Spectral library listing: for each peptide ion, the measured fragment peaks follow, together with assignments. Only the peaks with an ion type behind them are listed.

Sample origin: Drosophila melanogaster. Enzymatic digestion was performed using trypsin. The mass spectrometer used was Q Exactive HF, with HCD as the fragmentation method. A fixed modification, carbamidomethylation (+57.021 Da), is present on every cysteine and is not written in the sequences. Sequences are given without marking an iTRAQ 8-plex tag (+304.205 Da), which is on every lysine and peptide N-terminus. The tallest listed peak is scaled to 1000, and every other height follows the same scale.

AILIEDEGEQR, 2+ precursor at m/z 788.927
101.070: 541 imm(Q)
102.054: 591 imm(E)
112.086: 137 imm(R-NH3)
158.091: 134 y1-NH3
175.117: 850 y1
286.148: 121 y2-NH3
303.174: 519 y2
305.207: 616 cleaved tag
348.248: 512 a1
376.244: 1000 b1
489.233: 117 y4
489.326: 323 b2
618.281: 374 y5
1088.504: 123 y9
1201.594: 302 y10
Certainty: almost certain, 99%

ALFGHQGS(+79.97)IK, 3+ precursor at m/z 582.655
101.070: 118 imm(Q)
110.070: 1000 imm(H)
305.206: 91 cleaved tag
376.242: 271 b1
451.311: 209 y1
461.330: 28 a2
489.325: 167 b2
564.391: 25 y2
608.399: 55 a3
636.392: 77 b3
690.437: 139 y4-H3PO4
693.416: 214 b4
802.470: 33 a5
830.477: 23 b5
Certainty: almost certain, 99%

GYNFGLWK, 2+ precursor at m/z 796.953
136.075: 312 imm(Y)
159.091: 694 imm(W)
305.207: 385 cleaved tag
362.229: 660 b1
451.313: 1000 y1
497.303: 300 a2
525.291: 224 b2
637.388: 259 y2
639.330: 457 b3
758.407: 191 a4
786.407: 260 b4
807.498: 153 y4
843.423: 448 b5
928.510: 148 a6
956.499: 355 b6
Certainty: almost certain, 99%

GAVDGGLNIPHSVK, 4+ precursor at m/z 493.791
110.071: 380 imm(H)
228.132: 202 int(GGL)
230.076: 200 int(DGG)
285.153: 36 int(GLN)
305.206: 81 cleaved tag
342.175: 37 int(GGLN)
343.157: 77 int(AVDG)
362.228: 683 b1
405.270: 399 a2
433.264: 1000 b2
451.311: 333 y1
532.332: 97 b3
550.376: 85 y2
637.409: 275 y3
761.402: 41 b6
871.522: 183 y5
Certainty: almost certain, 99%